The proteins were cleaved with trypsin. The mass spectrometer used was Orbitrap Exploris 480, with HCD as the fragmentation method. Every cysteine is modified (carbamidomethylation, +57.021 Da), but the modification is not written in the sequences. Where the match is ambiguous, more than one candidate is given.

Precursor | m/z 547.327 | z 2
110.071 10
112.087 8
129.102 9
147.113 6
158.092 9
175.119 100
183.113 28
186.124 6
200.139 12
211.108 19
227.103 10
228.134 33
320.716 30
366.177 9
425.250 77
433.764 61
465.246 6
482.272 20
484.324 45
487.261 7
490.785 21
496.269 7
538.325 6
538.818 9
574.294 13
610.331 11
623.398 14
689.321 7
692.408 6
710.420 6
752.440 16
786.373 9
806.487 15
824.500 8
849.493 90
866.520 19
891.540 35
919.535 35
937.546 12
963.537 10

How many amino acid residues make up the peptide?
Length: 9 residues.

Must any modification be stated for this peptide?
The answer is no.

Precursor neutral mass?
The neutral mass is 1092.639 Da, from (m/z − 1.00728) × 2.

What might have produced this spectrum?
1) LNPERPVLR	99%

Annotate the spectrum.
175.119 y1, 484.324 y4, 320.716 y5++, 866.520 y7, 433.764 y7++, 490.785 y8++, 228.134 b2, 610.331 b5, 919.535 b8, 158.092 y1-NH3, 623.398 y5-NH3, 752.440 y6-NH3, 849.493 y7-NH3, 425.250 y7-NH3++, 963.537 y8-NH3, 482.272 y8-NH3++, 211.108 b2-NH3, 200.139 a2, 891.540 a8, 538.325 precursor-H2O++, 538.818 precursor-NH3++, 227.103 int. PE, 692.408 int. PERPVL, 112.087 imm(R-NH3)